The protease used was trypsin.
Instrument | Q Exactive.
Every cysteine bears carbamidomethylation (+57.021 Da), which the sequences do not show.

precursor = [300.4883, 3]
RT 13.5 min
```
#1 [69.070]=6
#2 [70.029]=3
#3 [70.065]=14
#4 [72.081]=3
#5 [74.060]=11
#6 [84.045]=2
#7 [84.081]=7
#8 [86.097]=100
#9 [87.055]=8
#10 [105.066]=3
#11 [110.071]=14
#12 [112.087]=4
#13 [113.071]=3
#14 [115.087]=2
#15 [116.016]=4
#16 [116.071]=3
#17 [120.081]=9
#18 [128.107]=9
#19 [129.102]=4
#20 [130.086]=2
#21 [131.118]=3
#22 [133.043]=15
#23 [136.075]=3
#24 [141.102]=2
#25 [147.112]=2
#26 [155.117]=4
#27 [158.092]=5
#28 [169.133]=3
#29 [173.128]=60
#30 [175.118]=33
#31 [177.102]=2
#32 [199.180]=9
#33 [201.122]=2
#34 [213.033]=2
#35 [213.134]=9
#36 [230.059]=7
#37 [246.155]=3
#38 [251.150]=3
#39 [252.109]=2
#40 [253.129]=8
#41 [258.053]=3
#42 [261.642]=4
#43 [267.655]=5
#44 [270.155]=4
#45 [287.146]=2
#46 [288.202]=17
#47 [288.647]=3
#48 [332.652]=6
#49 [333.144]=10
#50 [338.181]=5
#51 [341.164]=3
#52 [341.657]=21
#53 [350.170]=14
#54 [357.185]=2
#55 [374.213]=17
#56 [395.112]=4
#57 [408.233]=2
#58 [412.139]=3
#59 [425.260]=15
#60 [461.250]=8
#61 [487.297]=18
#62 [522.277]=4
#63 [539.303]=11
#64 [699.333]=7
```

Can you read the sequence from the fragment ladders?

Precursor m/z 300.4883 at 3+ works out to 898.443 Da neutral mass.

y ladder (C-terminus first), start = water + proton (19.018):
y1 175.118: +156.100 = R
y2 288.202: +113.084 = L/I
y3 425.260: +137.058 = H
y4 539.303: +114.043 = N
y5 699.333: +160.030 = C(+57.02)
Whole peptide (MH+) minus the last y ion: 200.12 = a mass that would fit L/I + S, or T + V

These steps get as far as (200.12 Da)CNHLR, leaving the gaps open. Any L could be I.

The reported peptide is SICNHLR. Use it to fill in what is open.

SI accounts for the 200.12 gap (calc. 200.116).
Total: 898.444 Da calculated, 898.443 Da from the precursor.

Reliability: 0.99
Fragment assignments: {"86.097": "imm. L/I", "173.128": "a2", "175.118": "y1", "341.657": "y5-17(2+)", "288.202": "y2", "425.260": "y3", "133.043": "imm. C(cam)", "110.071": "imm. H", "350.170": "y5(2+)", "539.303": "y4", "213.134": "y3(2+)", "87.055": "imm. N", "699.333": "y5", "158.092": "y1-17", "261.642": "y4-17(2+)", "112.087": "imm. R-17", "522.277": "y4-17", "270.155": "y4(2+)", "251.150": "int HL", "412.139": "int CNH", "252.109": "int NH", "201.122": "b2", "408.233": "y3-17"}